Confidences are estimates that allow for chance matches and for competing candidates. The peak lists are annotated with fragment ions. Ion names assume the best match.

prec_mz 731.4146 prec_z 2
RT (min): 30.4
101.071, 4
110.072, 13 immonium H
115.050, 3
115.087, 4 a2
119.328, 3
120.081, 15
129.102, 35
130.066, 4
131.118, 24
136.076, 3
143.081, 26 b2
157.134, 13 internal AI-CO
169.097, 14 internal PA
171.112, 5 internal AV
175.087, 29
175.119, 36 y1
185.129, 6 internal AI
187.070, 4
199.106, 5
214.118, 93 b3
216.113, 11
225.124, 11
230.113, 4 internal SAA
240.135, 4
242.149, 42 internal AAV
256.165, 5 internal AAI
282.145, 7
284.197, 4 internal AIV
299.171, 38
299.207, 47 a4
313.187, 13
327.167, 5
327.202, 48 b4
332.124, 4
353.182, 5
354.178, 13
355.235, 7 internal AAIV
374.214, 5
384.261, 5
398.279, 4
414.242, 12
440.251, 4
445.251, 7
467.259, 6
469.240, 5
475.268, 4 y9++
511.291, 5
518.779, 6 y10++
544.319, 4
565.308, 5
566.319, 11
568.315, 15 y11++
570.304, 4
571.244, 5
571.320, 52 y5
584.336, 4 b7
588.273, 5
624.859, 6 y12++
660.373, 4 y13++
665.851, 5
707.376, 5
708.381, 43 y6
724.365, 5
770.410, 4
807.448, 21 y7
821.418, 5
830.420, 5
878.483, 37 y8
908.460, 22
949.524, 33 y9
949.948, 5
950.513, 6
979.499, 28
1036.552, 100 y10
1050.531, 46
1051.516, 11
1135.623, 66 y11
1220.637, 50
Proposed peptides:
  AAAIVSAAVHPALDR (0.99)
Modifications: none
Formula: C64H108N20O19
Calculated mass: 1460.8100 Da
Mass error: +3.2 ppm
Bonds covered: 10 of 14
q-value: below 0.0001

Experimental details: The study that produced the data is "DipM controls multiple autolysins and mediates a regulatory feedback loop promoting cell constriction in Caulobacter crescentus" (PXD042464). This one is from Caulobacter vibrioides. Sample conditions: strain: NA1000 derivative; material: cells; extract: anti-FLAG co-immunoprecipitation after formaldehyde crosslinking. Digest: trypsin. Tandem mass spectra were obtained on Q Exactive Plus by means of HCD fragmentation.